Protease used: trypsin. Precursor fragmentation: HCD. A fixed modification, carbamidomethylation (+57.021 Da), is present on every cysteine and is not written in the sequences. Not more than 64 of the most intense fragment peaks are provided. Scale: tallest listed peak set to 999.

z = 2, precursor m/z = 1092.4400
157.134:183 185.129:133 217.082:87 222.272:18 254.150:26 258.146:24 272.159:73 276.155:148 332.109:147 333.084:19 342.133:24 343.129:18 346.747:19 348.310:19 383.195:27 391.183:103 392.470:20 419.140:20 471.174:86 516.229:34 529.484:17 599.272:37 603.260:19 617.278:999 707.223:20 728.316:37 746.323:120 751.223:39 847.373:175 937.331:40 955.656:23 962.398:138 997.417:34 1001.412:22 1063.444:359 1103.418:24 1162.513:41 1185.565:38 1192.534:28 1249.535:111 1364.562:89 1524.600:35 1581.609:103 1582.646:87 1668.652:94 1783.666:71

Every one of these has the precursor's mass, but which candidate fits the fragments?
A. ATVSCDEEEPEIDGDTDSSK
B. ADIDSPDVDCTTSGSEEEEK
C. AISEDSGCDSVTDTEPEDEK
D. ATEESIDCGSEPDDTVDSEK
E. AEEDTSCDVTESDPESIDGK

Choice C (AISEDSGCDSVTDTEPEDEK).

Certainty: 0.99
Peak identities:
276.16 y2
391.18 y3
617.28 y5
746.32 y6
847.37 y7
962.40 y8
1063.44 y9
1162.51 y10
1249.54 y11
1364.56 y12
1524.60 y13
1581.61 y14
1668.65 y15
1783.67 y16
185.13 b2
272.16 b3
516.23 b5
603.26 b6
258.15 y2-18
599.27 y5-18
728.32 y6-18
254.15 b3-18
383.20 b4-18
1103.42 b11-18
157.13 a2
217.08 internal SE
332.11 internal SED
333.08 internal GCD
419.14 internal SEDS
471.17 internal EPED